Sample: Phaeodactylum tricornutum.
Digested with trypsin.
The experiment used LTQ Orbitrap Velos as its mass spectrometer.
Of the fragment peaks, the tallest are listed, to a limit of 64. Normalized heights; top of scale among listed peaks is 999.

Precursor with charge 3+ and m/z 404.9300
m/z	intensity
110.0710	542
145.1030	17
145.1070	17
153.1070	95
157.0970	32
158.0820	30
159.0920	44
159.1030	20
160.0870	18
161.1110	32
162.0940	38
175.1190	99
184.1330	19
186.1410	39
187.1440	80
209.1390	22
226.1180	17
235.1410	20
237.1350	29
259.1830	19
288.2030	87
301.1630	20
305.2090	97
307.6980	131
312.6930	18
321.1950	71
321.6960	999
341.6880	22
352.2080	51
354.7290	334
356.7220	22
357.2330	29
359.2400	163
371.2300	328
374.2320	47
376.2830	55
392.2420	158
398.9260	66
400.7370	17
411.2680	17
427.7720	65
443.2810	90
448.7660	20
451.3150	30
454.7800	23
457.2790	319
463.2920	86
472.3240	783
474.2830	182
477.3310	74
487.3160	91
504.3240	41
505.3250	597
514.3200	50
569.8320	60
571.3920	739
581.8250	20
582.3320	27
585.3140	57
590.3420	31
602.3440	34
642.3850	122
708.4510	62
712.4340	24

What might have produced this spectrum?
[iTRAQ8plex]-SLHVLALR
Conf.: high, 99%

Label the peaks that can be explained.
y1 at 175.1190, y2 at 288.2030, y3 at 359.2400, y4 at 472.3240, y5 at 571.3920, y6 at 708.4510, y6++ at 354.7290, y7++ at 411.2680, b1 at 392.2420, b2 at 505.3250, b3 at 642.3850, b3++ at 321.6960, b4++ at 371.2300, b5++ at 427.7720, b6++ at 463.2920, b2-H2O at 487.3160, b3-H2O++ at 312.6930, a2 at 477.3310, precursor-H2O+++ at 398.9260, internal-HV-CO at 209.1390, internal-HV at 237.1350, Imm-H at 110.0710